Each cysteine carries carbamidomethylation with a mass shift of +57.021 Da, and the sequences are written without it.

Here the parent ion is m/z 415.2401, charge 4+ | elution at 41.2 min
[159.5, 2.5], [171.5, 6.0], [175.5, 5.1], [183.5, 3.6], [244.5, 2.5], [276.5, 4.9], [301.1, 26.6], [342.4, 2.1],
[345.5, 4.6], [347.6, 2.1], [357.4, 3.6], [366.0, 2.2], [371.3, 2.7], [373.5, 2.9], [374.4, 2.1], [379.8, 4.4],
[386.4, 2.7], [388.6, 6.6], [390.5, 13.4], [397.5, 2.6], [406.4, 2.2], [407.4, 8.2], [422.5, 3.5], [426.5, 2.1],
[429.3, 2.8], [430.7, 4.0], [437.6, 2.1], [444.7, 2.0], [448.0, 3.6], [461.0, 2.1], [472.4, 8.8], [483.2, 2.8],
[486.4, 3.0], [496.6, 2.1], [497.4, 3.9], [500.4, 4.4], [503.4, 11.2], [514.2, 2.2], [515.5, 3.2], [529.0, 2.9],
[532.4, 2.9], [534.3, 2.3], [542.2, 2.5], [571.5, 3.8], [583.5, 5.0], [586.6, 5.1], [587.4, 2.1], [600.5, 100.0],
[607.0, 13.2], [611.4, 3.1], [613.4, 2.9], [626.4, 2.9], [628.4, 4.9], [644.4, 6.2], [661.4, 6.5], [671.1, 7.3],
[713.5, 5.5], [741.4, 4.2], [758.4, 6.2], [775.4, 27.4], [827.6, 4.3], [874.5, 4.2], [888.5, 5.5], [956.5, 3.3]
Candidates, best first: {"AVFKAGQENIPISKR": 0.99}
Calculated mass: 1656.9311 Da
Mass error: +0.1 ppm
Matched intensity: 48%
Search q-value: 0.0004
From protein: Sodium/potassium-transporting ATPase subunit alpha (LOC110081459, A0ABM5F4D5)
Precursor neutral mass: 1656.931 Da
Marked peaks: 600.5: y5+, 301.1: y5++, 390.5: y3+, 607.0: y11++, 503.4: y4+, 407.4: b8-H2O++, 671.1: y12++, 713.5: y6+, 827.6: y7+, 571.5: y10++, 956.5: y8+

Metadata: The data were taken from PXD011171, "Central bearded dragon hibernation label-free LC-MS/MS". Species sampled: Pogona vitticeps. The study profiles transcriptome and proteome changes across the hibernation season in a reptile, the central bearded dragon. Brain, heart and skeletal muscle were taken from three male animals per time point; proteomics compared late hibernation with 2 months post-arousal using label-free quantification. Proteins were proteolysed with trypsin. Data acquired on Orbitrap Fusion Lumos. MS2 resolution: low (0.5 m/z tolerance).